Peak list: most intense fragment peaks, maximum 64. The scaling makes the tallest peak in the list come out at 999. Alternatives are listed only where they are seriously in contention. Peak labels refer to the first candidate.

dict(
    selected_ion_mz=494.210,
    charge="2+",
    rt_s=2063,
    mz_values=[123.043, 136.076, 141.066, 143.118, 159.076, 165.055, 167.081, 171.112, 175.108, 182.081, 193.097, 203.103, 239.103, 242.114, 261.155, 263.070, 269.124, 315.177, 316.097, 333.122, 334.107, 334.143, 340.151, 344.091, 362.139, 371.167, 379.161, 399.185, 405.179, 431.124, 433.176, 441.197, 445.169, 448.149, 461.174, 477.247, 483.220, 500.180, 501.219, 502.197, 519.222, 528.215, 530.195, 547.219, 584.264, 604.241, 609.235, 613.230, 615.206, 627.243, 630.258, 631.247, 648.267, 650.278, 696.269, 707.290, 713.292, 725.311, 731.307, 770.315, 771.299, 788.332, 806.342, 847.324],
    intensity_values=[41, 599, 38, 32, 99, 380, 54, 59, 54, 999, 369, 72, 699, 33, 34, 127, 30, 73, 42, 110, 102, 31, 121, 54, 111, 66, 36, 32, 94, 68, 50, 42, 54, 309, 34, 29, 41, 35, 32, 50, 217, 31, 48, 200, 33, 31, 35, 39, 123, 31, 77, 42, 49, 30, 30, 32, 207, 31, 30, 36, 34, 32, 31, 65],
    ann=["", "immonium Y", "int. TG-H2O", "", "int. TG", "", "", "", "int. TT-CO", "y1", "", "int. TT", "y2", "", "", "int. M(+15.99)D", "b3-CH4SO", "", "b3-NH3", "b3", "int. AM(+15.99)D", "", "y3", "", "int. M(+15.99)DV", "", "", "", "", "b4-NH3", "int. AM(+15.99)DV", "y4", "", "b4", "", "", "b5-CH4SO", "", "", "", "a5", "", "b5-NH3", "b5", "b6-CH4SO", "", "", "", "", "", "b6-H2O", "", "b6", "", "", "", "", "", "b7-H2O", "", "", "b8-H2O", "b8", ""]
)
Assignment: NAM(+15.99)DVTTGY
Posterior probability: 99%
Mods: oxidation on M3 | Elemental formula: C40H62N10O17S | Monoisotopic mass: 986.4015 Da | Bonds covered: 6 of 8 | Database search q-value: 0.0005 | Protein's organism: Homo sapiens | Precursor neutral mass: 986.405 Da | Order not shown by the fragments: N1-M3

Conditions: Sample species: Homo sapiens. Digestion enzyme: none used. Mass spectrometer used: Q Exactive.